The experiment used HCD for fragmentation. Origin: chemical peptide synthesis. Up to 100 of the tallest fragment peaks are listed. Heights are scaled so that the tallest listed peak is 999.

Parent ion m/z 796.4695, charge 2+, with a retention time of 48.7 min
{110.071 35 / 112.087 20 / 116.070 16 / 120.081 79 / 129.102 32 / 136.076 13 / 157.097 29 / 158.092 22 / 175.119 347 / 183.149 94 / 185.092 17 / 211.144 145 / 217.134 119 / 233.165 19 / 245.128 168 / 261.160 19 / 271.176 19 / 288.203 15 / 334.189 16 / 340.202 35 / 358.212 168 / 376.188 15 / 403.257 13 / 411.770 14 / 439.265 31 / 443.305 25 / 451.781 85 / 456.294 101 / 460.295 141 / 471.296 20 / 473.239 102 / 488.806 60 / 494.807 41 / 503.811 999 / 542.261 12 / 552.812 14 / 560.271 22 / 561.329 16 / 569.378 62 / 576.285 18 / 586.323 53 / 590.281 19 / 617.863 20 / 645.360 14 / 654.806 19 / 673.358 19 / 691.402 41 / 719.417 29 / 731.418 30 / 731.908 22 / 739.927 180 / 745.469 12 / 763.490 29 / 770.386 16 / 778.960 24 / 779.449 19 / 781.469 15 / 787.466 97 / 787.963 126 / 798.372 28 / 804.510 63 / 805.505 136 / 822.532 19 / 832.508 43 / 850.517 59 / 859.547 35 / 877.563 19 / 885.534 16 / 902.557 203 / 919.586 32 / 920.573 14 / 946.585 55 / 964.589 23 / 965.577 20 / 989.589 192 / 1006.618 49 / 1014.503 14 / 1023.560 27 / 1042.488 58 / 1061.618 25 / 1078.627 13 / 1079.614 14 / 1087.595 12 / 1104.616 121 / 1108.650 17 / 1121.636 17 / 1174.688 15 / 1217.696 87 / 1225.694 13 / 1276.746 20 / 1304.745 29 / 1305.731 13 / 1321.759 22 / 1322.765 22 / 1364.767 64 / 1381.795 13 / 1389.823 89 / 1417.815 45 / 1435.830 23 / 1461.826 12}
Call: LPFLDSPPRLPALR
Posterior probability: 99%
Chemical formula: C75H122N20O18; Precursor mass error: -0.1 ppm; Matched intensity: 82%; Neutral mass: 1590.924 Da; Order taken from the database: P8-R9, P11-A12
Peaks accounted for: 112.087 = Imm-R-17 | 120.081 = Imm-F | 157.097 = internal SP-28 | 158.092 = y1-17 | 175.119 = y1 | 183.149 = a2 | 185.092 = internal SP | 211.144 = b2 | 217.134 = internal PF-28 | 233.165 = internal FL-28 | 245.128 = internal PF | 261.160 = internal FL | 271.176 = y2-17 | 288.203 = y2 | 340.202 = b3-18 | 358.212 = b3 | 376.188 = internal FLD | 403.257 = y7-17^2 | 411.770 = y7^2 | 439.265 = y4-17 | 443.305 = a4 | 451.781 = y8-17^2 | 456.294 = y4 | 460.295 = y8^2 | 471.296 = b4 | 473.239 = internal PFLD | 494.807 = y9-18^2 | 503.811 = y9^2 | 552.812 = y10-17^2 | 560.271 = internal PFLDS | 561.329 = y10^2 | 569.378 = y5 | 586.323 = b5 | 617.863 = y11^2 | 645.360 = a6 | 673.358 = b6 | 691.402 = y12^2 | 731.418 = y13-17^2 | 739.927 = y13^2 | 787.466 = precursor-18^2 | 787.963 = precursor-17^2 | 805.505 = y7-17 | 822.532 = y7 | 902.557 = y8-17 | 919.586 = y8 | 989.589 = y9-17 | 1006.618 = y9 | 1023.560 = b9 | 1104.616 = y10-17 | 1121.636 = y10 | 1217.696 = y11-17 | 1276.746 = a12 | 1304.745 = b12 | 1364.767 = y12-17 | 1381.795 = y12 | 1389.823 = a13 | 1417.815 = b13 | 1461.826 = y13-17